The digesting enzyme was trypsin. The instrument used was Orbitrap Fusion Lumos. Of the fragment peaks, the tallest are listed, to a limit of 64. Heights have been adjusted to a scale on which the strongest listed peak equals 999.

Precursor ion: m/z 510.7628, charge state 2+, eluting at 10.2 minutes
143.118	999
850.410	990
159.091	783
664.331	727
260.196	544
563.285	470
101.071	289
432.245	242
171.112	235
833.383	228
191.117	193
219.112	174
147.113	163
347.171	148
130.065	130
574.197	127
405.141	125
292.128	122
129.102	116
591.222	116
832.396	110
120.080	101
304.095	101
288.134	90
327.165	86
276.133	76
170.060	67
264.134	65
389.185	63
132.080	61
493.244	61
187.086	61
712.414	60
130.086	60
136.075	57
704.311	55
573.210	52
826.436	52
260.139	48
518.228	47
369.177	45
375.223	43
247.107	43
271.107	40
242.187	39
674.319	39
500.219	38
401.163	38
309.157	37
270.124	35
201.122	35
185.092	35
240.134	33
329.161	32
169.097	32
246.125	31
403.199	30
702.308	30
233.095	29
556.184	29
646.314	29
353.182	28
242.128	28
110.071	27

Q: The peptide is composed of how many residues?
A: A total of 9 residues.

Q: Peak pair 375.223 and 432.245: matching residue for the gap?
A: They sit 57.022 apart, and that matches glycine (G) (residue mass 57.021).

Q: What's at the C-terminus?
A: Lysine, K.

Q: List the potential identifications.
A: AVWTMGDIK (prob. 99%)

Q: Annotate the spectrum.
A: 143.118 a2, 850.410 y7, 159.091 immonium W, 664.331 y6, 260.196 y2, 563.285 y5, 432.245 y4, 171.112 b2, 833.383 y7-NH3, 147.113 y1, 405.141 int TMGD, 129.102 y1-H2O, 832.396 y7-H2O, 304.095 int MGD, 288.134 int WT, 130.086 y1-NH3, 260.139 int WT-CO, 375.223 y3, 242.187 y2-H2O, 270.124 int WT-H2O, 233.095 int TM

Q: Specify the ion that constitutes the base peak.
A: The ion a2 accounts for m/z 143.118: the first 2 residues (AV), charge 1+, minus CO.

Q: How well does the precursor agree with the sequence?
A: That is an error of 0.0 ppm, since the calculated m/z is 510.7628.

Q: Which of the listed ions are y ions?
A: y1, y2, y3, y4, y5, y6 and y7.